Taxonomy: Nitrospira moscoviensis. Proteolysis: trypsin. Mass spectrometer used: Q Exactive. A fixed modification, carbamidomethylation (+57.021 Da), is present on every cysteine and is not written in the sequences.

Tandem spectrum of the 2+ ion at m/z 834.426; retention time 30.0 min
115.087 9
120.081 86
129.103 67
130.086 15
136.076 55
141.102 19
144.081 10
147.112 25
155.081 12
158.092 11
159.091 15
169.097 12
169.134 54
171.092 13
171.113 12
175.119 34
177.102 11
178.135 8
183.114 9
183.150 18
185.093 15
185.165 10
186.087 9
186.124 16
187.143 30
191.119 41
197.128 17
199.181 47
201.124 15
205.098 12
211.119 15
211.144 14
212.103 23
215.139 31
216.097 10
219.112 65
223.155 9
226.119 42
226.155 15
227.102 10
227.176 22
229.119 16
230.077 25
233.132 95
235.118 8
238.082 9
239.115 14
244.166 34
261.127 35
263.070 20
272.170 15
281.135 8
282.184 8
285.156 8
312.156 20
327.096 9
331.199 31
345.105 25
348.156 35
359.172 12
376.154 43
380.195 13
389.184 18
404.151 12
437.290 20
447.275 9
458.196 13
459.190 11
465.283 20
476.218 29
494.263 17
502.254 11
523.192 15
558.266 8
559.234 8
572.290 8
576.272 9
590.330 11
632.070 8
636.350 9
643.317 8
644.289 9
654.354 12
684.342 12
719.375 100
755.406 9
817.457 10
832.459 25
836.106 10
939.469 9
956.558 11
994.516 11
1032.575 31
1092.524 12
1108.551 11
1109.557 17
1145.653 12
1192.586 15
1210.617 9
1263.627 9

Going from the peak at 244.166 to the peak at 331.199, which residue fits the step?
Gap: 87.033 | Match: serine (S) | Residue mass: 87.032

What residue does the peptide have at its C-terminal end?
K, lysine.

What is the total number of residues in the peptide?
Its length is 14 residues.

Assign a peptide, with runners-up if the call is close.
M(ox)IDM(ox)LSLLPQYSPK
Confidence: 99%

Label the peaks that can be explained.
y1-H2O 129.103 | y1-NH3 130.086 | Y immonium 136.076 | y1 147.112 | b2-CH4SO 197.128 | y2-H2O 226.155 | a2 233.132 | y2 244.166 | b2 261.127 | b3-CH4SO 312.156 | y3 331.199 | a3 348.156 | b3 376.154 | internal-PQY 389.184 | b4-CH4SO 459.190 | internal-PQYS 476.218 | y4 494.263 | b4 523.192 | y6 719.375 | y7 832.459 | y9 1032.575 | y10 1145.653

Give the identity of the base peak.
The m/z 719.375 peak is y6, meaning the last 6 residues (PQYSPK), charge 1+.